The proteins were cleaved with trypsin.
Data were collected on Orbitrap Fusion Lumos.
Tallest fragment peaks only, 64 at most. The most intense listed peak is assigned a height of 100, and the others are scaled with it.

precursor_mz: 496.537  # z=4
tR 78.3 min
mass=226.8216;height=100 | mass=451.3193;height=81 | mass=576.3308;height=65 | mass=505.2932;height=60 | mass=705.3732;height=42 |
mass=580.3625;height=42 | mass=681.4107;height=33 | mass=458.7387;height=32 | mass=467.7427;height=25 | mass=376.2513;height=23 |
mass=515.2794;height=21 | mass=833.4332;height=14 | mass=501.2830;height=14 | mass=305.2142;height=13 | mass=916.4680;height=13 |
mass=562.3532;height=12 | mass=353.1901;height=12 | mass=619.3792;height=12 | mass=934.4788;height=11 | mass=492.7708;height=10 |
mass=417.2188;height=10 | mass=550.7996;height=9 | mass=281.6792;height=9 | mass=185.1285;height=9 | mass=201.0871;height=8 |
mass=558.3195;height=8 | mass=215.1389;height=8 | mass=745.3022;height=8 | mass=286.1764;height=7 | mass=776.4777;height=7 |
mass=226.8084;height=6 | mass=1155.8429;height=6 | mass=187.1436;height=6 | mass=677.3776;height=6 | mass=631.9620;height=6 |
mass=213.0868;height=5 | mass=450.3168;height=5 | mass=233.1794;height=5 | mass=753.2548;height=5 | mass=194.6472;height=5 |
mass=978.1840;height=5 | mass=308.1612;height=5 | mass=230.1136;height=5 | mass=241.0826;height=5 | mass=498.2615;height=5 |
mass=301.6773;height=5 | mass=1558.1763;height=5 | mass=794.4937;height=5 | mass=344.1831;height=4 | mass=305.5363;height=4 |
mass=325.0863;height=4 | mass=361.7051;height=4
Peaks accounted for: {"y1 +K[+304.2071]": 451.3193, "y2 +E": 580.3625, "y3 +T": 681.4107, "y4 +L": 794.4937, "b1 +[+304.2071]-A": 376.2513, "b2 +E": 505.2932, "b3 +A": 576.3308, "b4 +E": 705.3732, "b5 +Q": 833.4332, "b6 +T": 934.4788, "y2-H2O": 562.3532, "y2-H2O^2+": 281.6792, "y4-H2O": 776.4777, "b3-H2O": 558.3195, "b6-H2O": 916.4680, "a4": 677.3776, "internal LA": 185.1285, "internal TL-CO": 187.1436, "internal EA": 201.0871, "internal TL": 215.1389, "internal QT": 230.1136, "internal TLA": 286.1764, "internal LTE": 344.1831, "cleaved tag": 305.2142}
Candidate: [+304.2071]-AEAEQTLAALTEK[+304.2071]
Assignment confidence: almost certain, 99%
Runners-up: n/a
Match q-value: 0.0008 | Neutral mass: 1982.119 Da | Order not shown by the fragments: L7-A9